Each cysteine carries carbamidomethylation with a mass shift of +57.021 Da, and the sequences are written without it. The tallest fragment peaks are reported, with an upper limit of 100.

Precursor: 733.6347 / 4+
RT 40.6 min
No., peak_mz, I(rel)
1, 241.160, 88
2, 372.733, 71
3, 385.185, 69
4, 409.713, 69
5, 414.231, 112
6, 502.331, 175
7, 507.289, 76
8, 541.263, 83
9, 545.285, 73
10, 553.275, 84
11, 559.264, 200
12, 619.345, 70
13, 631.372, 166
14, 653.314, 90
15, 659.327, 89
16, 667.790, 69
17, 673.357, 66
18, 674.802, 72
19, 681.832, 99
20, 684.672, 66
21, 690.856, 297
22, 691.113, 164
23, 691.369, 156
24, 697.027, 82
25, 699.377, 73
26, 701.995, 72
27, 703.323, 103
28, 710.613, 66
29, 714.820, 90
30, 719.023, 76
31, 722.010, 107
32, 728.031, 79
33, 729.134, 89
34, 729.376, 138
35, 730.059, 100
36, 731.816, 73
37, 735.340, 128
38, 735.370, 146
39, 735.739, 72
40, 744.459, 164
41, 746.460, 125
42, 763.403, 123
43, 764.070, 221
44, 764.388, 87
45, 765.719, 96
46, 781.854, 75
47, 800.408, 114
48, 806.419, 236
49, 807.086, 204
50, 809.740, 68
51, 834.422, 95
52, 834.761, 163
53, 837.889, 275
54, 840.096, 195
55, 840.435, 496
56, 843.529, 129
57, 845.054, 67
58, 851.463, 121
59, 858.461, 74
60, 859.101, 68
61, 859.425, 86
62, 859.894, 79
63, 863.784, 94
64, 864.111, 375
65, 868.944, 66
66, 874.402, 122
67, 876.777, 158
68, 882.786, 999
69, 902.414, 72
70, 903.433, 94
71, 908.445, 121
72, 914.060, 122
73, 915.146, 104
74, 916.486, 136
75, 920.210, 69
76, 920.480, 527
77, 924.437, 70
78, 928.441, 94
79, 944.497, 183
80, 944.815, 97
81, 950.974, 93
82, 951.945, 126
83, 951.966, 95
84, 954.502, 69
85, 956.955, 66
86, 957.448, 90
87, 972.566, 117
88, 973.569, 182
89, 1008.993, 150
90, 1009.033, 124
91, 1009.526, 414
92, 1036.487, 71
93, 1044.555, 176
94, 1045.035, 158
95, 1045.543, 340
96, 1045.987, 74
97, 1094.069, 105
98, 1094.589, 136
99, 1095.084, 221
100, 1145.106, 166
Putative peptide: TALGATETVAWEHHENVLEVIENLKK
ID confidence: almost certain
Mods: none
Elemental formula: C130H207N35O42
Explained intensity: 33%
Backbone bonds with an ion: 16 of 25
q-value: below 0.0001
Matched peaks:
502.33 → y4
631.37 → y5
744.46 → y6
372.73 → y6 2+
843.53 → y7
972.57 → y8
851.46 → y14 2+
1009.03 → y16 2+
1044.56 → y17 2+
1094.07 → y18 2+
763.40 → y19 3+
806.42 → y20 3+
840.10 → y21 3+
863.78 → y22 3+
882.79 → y23 3+
920.48 → y24 3+
414.23 → b5
874.40 → b16 2+
1036.49 → b19-NH3 2+
729.13 → precursor-H2O 4+
729.38 → precursor-NH3 4+
840.44 → y21 3+ M+1

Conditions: This one is from Flavobacterium sp. F52. Recorded for this sample: material: whole cells; medium: minimal A medium with glucose. The digestion used trypsin. Source instrument: Orbitrap Fusion.